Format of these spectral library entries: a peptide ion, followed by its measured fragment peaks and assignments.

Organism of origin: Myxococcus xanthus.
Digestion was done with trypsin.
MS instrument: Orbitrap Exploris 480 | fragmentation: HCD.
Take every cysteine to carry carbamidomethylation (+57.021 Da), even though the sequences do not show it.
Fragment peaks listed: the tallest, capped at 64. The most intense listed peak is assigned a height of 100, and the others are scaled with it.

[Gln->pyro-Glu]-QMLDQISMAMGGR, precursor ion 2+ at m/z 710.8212
261.160[27]
289.163[28] [y3]
318.147[18]
319.174[15]
324.178[22]
326.170[18]
356.166[36] [b3]
357.178[43] [LDQ internal]
396.149[11]
420.202[33] [y4]
441.197[21]
451.727[15]
471.188[65] [b4]
488.218[17] [MLDQ internal]
491.241[64] [y5]
505.248[23]
507.250[14]
519.290[47]
554.620[12]
570.336[24]
599.249[45] [b5]
604.310[18]
622.283[51] [y6]
633.348[13]
661.338[16]
666.353[67]
667.362[72]
676.344[14]
694.396[25]
748.360[19]
765.417[22]
766.436[22]
768.434[18]
773.414[26]
774.430[32]
794.360[15]
822.397[92] [y8]
856.461[19]
857.460[29]
880.458[26]
881.461[37]
921.463[38]
922.456[46]
934.453[19]
950.465[23] [y9]
1009.504[38]
1010.499[100]
1011.490[72]
1046.519[17]
1065.491[20] [y10]
1102.583[17]
1206.609[59]
1207.624[79]
1209.603[14]
Confidence in the match: 99%